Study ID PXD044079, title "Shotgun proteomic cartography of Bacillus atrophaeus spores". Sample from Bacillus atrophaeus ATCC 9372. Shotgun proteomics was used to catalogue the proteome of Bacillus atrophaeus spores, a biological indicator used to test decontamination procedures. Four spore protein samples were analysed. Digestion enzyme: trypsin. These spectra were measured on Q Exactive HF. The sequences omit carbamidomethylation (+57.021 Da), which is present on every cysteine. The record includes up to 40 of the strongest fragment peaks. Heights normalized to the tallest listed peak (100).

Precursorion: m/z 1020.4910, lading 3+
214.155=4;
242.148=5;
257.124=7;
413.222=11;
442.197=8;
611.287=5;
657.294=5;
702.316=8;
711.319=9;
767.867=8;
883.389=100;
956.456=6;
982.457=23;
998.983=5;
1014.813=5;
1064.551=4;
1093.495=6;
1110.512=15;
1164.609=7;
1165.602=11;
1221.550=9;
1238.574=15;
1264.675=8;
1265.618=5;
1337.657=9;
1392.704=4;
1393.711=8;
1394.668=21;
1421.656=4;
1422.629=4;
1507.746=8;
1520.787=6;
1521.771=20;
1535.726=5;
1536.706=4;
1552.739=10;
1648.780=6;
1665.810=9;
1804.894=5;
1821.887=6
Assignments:
| m/z | ion |
|---|---|
| 413.22 | y3 +THR |
| 657.29 | y5 +ED |
| 883.39 | y7 +PE |
| 442.20 | y7^2 |
| 982.46 | y8 +V |
| 1110.51 | y9 +Q |
| 1238.57 | y10 +Q |
| 1337.66 | y11 +V |
| 1394.67 | y12 +G |
| 1507.75 | y13 +I |
| 242.15 | b2 +QL |
| 1552.74 | b13 |
| 1665.81 | b14 +I |
| 1821.89 | b16 +GV |
| 1093.50 | y9-17 |
| 1221.55 | y10-17 |
| 1422.63 | b12-17 |
| 711.32 | b12-18^2 |
| 767.87 | b13-18^2 |
| 1648.78 | b14-17 |
| 1804.89 | b16-17 |
| 214.16 | a2 |
| 1014.81 | p-17^3 |
| 257.12 | internal QQ |
First choice: QLMDEYDRTLSSIIGVQQVPEEDTHR
Certainty: strong
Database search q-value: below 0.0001 | Protein match: UTP--glucose-1-phosphate uridylyltransferase (BATR1942_15735, A0ABM5M1Q4) | Residues: 144-169 | Taxon: Bacillus atrophaeus | Observed mass: 3058.451 Da | Order taken from the database: Q1-L2, M3-I13, P20-E21, E22-D23, T24-R26